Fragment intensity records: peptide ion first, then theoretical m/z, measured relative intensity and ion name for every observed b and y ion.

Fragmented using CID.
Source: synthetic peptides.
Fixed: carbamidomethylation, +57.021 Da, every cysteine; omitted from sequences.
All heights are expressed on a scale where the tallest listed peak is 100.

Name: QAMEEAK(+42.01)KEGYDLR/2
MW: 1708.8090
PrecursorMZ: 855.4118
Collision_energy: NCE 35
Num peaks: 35
288.203 100 y2
331.143 4 b3
403.230 7 y3
440.730 9 y7++
460.186 4 b4
525.783 2 y8++
544.258 3 b9++
561.301 8 y9++
566.293 6 y4
572.769 45 b10++
589.229 3 b5
623.315 49 y5
625.822 13 y10++
654.300 3 b11++
660.266 6 b6
690.344 8 y11++
711.814 1 b12++
752.357 51 y6
755.864 27 y12++
768.356 2 b13++
791.383 21 y13++
830.371 12 b7
880.452 51 y7
958.466 6 b8
1050.558 26 y8
1087.509 13 b9
1121.595 32 y9
1144.530 4 b10
1250.638 20 y10
1307.594 10 b11
1379.680 10 y11
1422.621 71 b12
1510.721 6 y12
1535.705 5 b13
1581.758 2 y13

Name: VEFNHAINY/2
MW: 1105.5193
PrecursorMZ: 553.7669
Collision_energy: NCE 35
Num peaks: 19
182.081 12 y1
229.118 11 b2
296.124 47 y2
376.187 1 b3
406.208 2 b7++
409.208 3 y3
439.711 3 y7++
463.230 66 b8++
480.245 3 y4
490.230 1 b4
504.233 1 y8++
617.304 2 y5
627.289 3 b5
698.326 7 b6
731.347 3 y6
811.410 100 b7
878.416 23 y7
925.453 32 b8
1007.458 1 y8

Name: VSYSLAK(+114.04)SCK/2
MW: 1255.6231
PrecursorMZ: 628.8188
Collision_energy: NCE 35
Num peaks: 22
187.108 2 b2
307.143 10 y2
350.171 2 b3
394.175 57 y3
410.721 4 y6++
432.235 4 b7++
437.203 6 b4
454.237 4 y7++
535.769 95 y8++
550.287 12 b5
555.766 2 b9++
579.285 42 y9++
621.324 3 b6
636.313 35 y4
707.350 100 y5
820.435 34 y6
863.462 40 b7
907.467 49 y7
950.494 6 b8
1070.530 14 y8
1110.525 9 b9
1157.562 3 y9

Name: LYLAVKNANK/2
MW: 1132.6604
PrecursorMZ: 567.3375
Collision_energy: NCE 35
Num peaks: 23
261.156 11 y2
277.155 67 b2
332.193 21 y3
337.203 2 y6++
372.722 2 y7++
390.239 38 b3
401.745 1 b7++
429.264 32 y8++
437.263 2 b8++
446.236 4 y4
461.276 28 b4
494.285 2 b9++
510.795 26 y9++
560.344 14 b5
574.331 37 y5
673.399 53 y6
688.439 1 b6
744.436 78 y7
802.482 26 b7
857.520 100 y8
873.519 15 b8
987.562 13 b9
1020.584 3 y9

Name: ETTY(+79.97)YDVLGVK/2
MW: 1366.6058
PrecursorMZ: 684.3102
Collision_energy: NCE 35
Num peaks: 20
231.098 3 b2
246.181 4 y2
258.181 2 y5++
303.203 36 y3
416.287 43 y4
515.355 12 y5
569.265 100 y9++
575.175 7 b4
619.789 15 y10++
630.382 46 y6
738.238 4 b5
793.445 83 y7
853.265 3 b6
952.334 4 b7
1036.475 23 y8
1065.418 4 b8
1122.439 4 b9
1137.523 15 y9
1221.508 31 b10
1238.570 5 y10

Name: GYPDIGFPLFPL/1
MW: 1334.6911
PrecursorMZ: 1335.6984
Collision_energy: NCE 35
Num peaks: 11
586.360 21 y5
733.428 2 y6
750.346 9 b7
790.450 5 y7
847.398 1 b8
903.534 6 y8
960.483 9 b9
1018.561 2 y9
1107.551 100 b10
1115.614 21 y10
1204.604 24 b11

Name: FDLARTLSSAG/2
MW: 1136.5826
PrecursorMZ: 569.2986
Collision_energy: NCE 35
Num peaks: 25
234.108 9 y3
263.103 11 b2
302.166 2 b5++
321.140 20 y4
352.690 3 b6++
376.187 9 b3
381.709 1 y8++
409.232 2 b7++
434.225 6 y5
438.251 16 y9++
447.224 6 b4
452.748 10 b8++
495.764 8 y10++
496.264 20 b9++
531.783 100 b10++
535.272 11 y6
603.325 12 b5
691.373 22 y7
704.373 10 b6
762.410 24 y8
817.457 84 b7
875.495 22 y9
904.489 34 b8
990.521 3 y10
991.521 24 b9

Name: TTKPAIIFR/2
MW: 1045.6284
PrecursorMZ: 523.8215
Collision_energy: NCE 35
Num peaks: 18
175.119 7 y1
203.103 2 b2
322.187 3 y2
331.198 4 b3
358.726 3 y6++
422.774 42 y7++
428.250 1 b4
435.271 5 y3
436.766 2 b8++
473.298 4 y8++
499.287 9 b5
548.355 2 y4
612.372 7 b6
619.393 4 y5
716.445 100 y6
725.456 4 b7
844.540 6 y7
872.524 3 b8

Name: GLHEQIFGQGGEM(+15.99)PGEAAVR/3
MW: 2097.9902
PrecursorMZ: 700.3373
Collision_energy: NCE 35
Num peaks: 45
274.187 6 y2
283.140 1 b5++
308.172 2 b3
339.682 1 b6++
345.224 8 y3
350.193 37 y7++
413.216 3 b7++
416.262 45 y4
423.711 32 y8++
437.214 4 b4
441.727 2 b8++
488.232 8 y9++
505.756 6 b9++
516.743 7 y10++
534.267 8 b10++
545.304 41 y5
562.778 4 b11++
565.273 8 b5
602.326 18 y6
609.283 11 y12++
627.299 100 b12++
637.793 37 y13++
678.357 39 b6
711.328 15 y14++
749.343 5 b14++
767.870 7 y15++
777.854 5 b15++
825.425 37 b7
831.899 2 y16++
842.375 27 b16++
846.414 38 y8
877.894 10 b17++
882.447 9 b8
896.420 3 y17++
913.412 17 b18++
962.947 24 b19++
964.950 3 y18++
975.456 8 y9
1010.505 30 b9
1032.478 7 y10
1067.527 12 b10
1089.499 14 y11
1124.548 7 b11
1253.591 16 b12
1400.626 13 b13

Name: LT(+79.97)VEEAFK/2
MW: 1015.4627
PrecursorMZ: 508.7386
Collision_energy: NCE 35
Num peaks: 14
147.113 2 y1
294.181 12 y2
295.105 26 b2
361.690 3 y6++
365.218 18 y3
394.174 4 b3
494.261 19 y4
523.216 4 b4
623.304 69 y5
652.259 3 b5
722.372 100 y6
723.296 35 b6
870.365 2 b7
903.386 24 y7

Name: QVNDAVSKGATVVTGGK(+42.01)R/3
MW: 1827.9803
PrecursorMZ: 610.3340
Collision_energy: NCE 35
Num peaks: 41
201.627 2 y3++
228.134 4 b2
280.661 6 y5++
330.195 6 y6++
342.177 3 b3
345.224 4 y2
379.730 3 y7++
402.246 27 y3
421.722 3 b8++
430.253 5 y8++
450.233 4 b9++
457.204 5 b4
459.267 98 y4
485.751 4 b10++
494.283 5 y10++
528.241 12 b5
536.275 14 b11++
558.330 8 y11++
560.315 100 y5
585.809 28 b12++
601.846 38 y12++
627.310 38 b6
635.344 40 b13++
651.380 10 y13++
659.383 78 y6
685.867 88 b14++
686.899 28 y14++
714.342 21 b7
742.889 5 b16++
744.412 13 y15++
758.452 14 y7
801.434 43 y16++
827.942 7 b17++
842.437 3 b8
850.968 4 y17++
859.500 11 y8
930.537 2 y9
970.495 5 b10
987.558 2 y10
1071.543 4 b11
1170.611 2 b12

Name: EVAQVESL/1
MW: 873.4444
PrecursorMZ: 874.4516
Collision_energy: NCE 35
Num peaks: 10
300.155 3 b3
348.177 6 y3
428.214 40 b4
447.245 8 y4
527.282 81 b5
575.304 24 y5
646.341 39 y6
656.325 100 b6
743.357 87 b7
745.409 1 y7

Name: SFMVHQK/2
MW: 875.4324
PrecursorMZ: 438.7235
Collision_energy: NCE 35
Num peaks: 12
147.113 3 y1
235.108 27 b2
275.171 11 y2
321.673 24 y5++
366.148 11 b3
395.207 11 y6++
412.230 22 y3
465.217 2 b4
511.299 31 y4
602.276 18 b5
642.339 100 y5
730.334 6 b6

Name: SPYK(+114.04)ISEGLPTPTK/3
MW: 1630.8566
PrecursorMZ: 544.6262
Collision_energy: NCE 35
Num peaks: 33
173.110 2 y3++
185.092 12 b2
248.160 3 y2
272.160 68 y5++
295.650 2 b4++
328.703 7 y6++
345.213 77 y3
348.155 11 b3
352.192 6 b5++
357.213 3 y7++
395.708 11 b6++
421.735 5 y8++
446.261 24 y4
460.230 25 b7++
465.251 12 y9++
488.740 47 b8++
521.793 12 y10++
590.293 15 b4
593.809 5 b10++
642.862 10 y11++
644.333 12 b11++
656.398 12 y6
703.377 85 b5
713.419 45 y7
724.393 100 y12++
743.383 13 b13++
772.920 5 y13++
790.409 8 b6
842.462 8 y8
919.452 7 b7
929.494 5 y9
976.473 19 b8
1089.557 19 b9